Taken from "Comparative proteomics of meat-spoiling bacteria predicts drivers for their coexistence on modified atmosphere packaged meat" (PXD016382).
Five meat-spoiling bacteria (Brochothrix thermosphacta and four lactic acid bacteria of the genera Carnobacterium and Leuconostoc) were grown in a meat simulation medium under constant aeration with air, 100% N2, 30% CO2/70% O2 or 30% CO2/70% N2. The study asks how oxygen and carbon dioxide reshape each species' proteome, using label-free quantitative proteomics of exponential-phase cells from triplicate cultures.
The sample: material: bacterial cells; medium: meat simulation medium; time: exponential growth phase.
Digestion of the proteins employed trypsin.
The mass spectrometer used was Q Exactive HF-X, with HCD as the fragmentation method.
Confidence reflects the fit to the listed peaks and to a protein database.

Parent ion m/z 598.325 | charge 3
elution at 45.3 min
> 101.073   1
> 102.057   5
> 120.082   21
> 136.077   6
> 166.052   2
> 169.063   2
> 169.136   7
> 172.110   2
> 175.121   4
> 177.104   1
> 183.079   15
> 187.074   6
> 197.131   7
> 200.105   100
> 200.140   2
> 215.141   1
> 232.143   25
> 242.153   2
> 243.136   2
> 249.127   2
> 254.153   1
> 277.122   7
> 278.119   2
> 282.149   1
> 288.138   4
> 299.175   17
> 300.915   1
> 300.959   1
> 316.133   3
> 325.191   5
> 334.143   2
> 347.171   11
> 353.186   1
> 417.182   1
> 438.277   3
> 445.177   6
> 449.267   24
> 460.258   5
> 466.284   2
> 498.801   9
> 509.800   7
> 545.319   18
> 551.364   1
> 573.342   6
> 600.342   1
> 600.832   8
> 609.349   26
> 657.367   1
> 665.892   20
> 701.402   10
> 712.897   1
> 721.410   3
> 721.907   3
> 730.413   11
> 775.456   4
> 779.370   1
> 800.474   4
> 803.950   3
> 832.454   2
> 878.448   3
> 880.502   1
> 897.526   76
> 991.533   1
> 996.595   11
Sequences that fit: {"EGFELQASRPQVIYR": "99%"}
Elemental formula: C80H125N23O24
Explained intensity: 32%
Cleavages seen: 10 of 14
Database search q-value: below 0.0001
Measured neutral mass: 1791.953 Da
Assignments: 101.073 = imm Q, 102.057 = a1, 120.082 = imm F, 136.077 = imm Y, 169.063 = b2-H2O, 175.121 = y1, 187.074 = b2, 316.133 = b3-H2O, 325.191 = internal PQV, 334.143 = b3, 438.277 = internal PQVI, 445.177 = b4-H2O, 466.284 = y7 2+, 509.800 = y8 2+, 545.319 = y9 2+, 600.342 = y10-H2O 2+, 600.832 = y10-NH3 2+, 609.349 = y10 2+, 665.892 = y11 2+, 721.410 = y12-H2O 2+, 721.907 = y12-NH3 2+, 730.413 = y12 2+, 775.456 = y6, 803.950 = y13 2+, 832.454 = y14 2+